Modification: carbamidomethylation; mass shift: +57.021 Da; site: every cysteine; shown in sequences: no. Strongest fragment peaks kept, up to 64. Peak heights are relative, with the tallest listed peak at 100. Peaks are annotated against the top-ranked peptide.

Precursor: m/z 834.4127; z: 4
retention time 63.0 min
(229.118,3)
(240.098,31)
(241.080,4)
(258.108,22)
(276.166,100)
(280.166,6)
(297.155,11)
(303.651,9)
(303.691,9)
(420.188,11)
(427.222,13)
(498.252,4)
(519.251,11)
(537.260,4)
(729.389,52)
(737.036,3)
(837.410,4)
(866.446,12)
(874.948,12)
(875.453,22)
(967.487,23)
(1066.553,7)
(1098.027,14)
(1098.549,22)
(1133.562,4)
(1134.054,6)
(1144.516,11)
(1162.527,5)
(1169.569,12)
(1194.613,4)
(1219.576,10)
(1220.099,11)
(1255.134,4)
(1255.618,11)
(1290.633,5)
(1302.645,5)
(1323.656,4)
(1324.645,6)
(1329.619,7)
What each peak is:
276.166 y2
729.389 y7
866.446 y8
967.487 y9
1066.553 y10
1194.613 y11
837.410 y15²⁺
1098.027 y20²⁺
1133.562 y21²⁺
1255.134 y24²⁺
1290.633 y25²⁺
258.108 b2
240.098 b2-H2O
241.080 b2-NH3
537.260 b5-H2O
1219.576 b13-H2O
229.118 int(VE)
297.155 int(APQ)
498.252 int(PTVEA)
Best candidate: EQPTVEAAATAAPQAQPQTVEQVTHPAAVDTR, carrying a sodium ion in place of a proton (+21.982 Da) at an undetermined site, probability 40%
Measured neutral mass: 3333.622 Da

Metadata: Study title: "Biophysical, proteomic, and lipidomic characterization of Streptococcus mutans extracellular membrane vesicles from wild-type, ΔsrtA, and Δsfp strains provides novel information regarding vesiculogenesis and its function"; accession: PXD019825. Species sampled: Streptococcus mutans serotype C. Recorded for this sample: material: cytoplasmic membrane; medium: Terleckyj defined medium; genotype: wild type. Cleaved with trypsin. For these measurements the instrument was Q Exactive HF.